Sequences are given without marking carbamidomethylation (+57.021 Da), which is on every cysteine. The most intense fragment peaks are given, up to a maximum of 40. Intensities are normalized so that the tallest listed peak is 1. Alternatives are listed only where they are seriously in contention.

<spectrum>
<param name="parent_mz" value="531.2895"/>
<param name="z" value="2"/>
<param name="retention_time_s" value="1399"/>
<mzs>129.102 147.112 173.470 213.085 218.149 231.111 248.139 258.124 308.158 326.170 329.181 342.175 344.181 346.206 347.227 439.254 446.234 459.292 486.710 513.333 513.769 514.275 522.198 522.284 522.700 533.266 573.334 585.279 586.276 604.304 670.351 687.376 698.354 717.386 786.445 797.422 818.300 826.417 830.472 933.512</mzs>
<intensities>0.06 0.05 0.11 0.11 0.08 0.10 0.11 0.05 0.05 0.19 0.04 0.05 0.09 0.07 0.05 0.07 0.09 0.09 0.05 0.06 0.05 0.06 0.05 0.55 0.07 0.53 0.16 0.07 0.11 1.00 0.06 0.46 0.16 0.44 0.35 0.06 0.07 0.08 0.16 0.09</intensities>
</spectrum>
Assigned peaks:
y_1-H2O	129.102
y_1	147.112
y_2	218.149
a_2	248.139
b_2-H2O	258.124
y_3-NH3	329.181
internal NNI	342.175
y_3	346.206
y_4	459.292
precursor-H2O++	522.284
y_5	573.334
b_5-H2O	585.279
y_6-NH3	670.351
y_6	687.376
b_6-H2O	698.354
y_7	786.445
b_7-H2O	826.417
y_8	933.512
Leading candidate: QFVNNIQAK, 0.99
Matched intensity: 42%; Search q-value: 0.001; Protein's organism: Schizosaccharomyces japonicus; Neutral mass: 1060.564 Da; Residues whose order the peaks leave open: none
Probable second peptide in the scan: ETLLASSPSR, charge 2, m/z 530.79; its peaks: b_3 344.181, y_4 446.234, y_5 533.266, y_6 604.304, y_7 717.386, y_8 830.472

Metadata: Species of origin: Schizosaccharomyces japonicus. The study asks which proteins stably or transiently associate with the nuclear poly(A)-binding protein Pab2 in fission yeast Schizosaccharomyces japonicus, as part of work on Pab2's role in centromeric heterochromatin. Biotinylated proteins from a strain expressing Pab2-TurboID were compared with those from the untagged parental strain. The digesting enzyme was trypsin. Precursors were fragmented using HCD; instrument: Orbitrap Fusion.